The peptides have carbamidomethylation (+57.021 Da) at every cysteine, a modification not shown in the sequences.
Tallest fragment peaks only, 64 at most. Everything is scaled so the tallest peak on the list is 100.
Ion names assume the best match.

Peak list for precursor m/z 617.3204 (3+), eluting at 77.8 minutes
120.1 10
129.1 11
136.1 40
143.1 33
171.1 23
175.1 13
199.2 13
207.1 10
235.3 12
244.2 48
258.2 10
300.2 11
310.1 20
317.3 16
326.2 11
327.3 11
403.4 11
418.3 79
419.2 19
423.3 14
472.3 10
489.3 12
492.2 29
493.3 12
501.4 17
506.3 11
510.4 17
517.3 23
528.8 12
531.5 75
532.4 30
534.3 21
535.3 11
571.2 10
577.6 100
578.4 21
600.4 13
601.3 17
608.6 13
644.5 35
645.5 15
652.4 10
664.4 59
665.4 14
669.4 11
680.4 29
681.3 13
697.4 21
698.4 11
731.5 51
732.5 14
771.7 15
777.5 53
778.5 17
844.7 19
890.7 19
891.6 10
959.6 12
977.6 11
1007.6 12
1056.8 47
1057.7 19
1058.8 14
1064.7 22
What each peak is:
| m/z | ion |
|---|---|
| 175.1 | y1 +R |
| 317.3 | y3 +AA |
| 418.3 | y4 +T |
| 531.5 | y5 +I |
| 644.5 | y6 +L |
| 731.5 | y7 +S |
| 844.7 | y8 +L |
| 959.6 | y9 +D |
| 1056.8 | y10 +P |
| 528.8 | y10++ |
| 577.6 | y11++ +P |
| 235.3 | b2 +YA |
| 534.3 | b6 |
| 697.4 | b7 +Y |
| 207.1 | a2 |
| 506.3 | a6 |
| 669.4 | a7 |
| 136.1 | immonium Y |
| 419.2 | y4 isotope |
| 532.4 | y5 isotope |
| 645.5 | y6 isotope |
| 698.4 | b7 isotope |
| 732.5 | y7 isotope |
| 1057.7 | y10 isotope |
Ranked matches:
1. YANGGAYPPDLSLITAAR	99%
Monoisotopic mass: 1848.9370 Da
Cleavages seen: 12 of 17
Protein: Cytochrome c1, heme protein (TGME49_246540, A0A125YTU2)
Protein's organism: Toxoplasma gondii
Neutral mass: 1848.939 Da
Residues the ladder does not order: Y1-A2, N3-A6

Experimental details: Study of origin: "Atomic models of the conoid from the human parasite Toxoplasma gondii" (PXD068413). This sample is of Toxoplasma gondii origin. Cryo-EM structures of the Toxoplasma gondii conoid complexes were determined and conoid proteins identified. Proteomics of isolated conoid preparations (gel-separated, pooled sections) supported protein identification; a single run is deposited. For digestion, trypsin was used. Acquisition was done on Orbitrap Eclipse. MS2 resolution: low (0.5 m/z tolerance).